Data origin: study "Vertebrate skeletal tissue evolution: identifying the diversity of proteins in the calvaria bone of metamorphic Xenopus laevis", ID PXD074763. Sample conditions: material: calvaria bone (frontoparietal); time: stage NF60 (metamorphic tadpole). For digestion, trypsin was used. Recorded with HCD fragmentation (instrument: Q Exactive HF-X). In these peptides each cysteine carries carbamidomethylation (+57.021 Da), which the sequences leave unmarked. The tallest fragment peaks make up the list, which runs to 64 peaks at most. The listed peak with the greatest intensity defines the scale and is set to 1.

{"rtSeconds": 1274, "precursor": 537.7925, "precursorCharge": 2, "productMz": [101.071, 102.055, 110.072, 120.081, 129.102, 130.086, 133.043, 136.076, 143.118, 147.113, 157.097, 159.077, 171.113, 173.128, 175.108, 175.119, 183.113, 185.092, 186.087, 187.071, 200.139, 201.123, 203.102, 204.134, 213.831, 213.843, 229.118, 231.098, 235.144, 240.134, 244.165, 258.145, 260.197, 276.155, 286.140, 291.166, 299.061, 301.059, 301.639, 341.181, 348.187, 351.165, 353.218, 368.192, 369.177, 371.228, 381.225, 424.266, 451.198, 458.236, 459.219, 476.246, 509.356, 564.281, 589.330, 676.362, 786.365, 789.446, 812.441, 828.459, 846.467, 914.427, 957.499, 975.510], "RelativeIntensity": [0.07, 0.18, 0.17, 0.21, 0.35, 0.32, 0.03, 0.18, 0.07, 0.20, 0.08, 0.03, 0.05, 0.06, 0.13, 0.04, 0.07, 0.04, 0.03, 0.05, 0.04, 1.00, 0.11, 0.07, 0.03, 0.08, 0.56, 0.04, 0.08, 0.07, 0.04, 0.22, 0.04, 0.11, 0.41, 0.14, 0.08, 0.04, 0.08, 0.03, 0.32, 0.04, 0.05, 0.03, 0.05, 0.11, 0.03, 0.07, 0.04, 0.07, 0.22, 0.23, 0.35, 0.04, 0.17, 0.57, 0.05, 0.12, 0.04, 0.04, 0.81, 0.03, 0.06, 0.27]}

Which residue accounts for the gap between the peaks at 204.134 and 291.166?
The spacing comes out at 87.032. That corresponds to serine (S), residue mass 87.032.

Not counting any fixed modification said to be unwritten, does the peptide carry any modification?
Negative.

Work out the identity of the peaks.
[(147.113, "y1"), (204.134, "y2"), (291.166, "y3"), (348.187, "y4"), (476.246, "y5"), (589.330, "y6"), (676.362, "y7"), (789.446, "y8"), (846.467, "y9"), (975.510, "y10"), (229.118, "b2"), (286.140, "b3"), (129.102, "y1-H2O"), (130.086, "y1-NH3"), (458.236, "y5-H2O"), (459.219, "y5-NH3"), (828.459, "y9-H2O"), (957.499, "y10-H2O"), (201.123, "a2"), (258.145, "a3"), (143.118, "internal GL-CO"), (159.077, "internal EG-CO"), (171.113, "internal GL"), (186.087, "internal QG"), (187.071, "internal EG"), (371.228, "internal GLSI"), (101.071, "Q immonium"), (102.055, "E immonium")]

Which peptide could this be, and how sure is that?
1) VEGLSIQGSGK (99%)

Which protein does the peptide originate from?
MGC84811 protein (pcolce.L, Q66IT1), residues 409 to 419 (not unique: other genes encoding it, 1).

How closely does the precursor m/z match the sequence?
Compared with the calculated m/z (537.7931), the error amounts to -1.2 ppm.

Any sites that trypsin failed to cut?
No site was missed.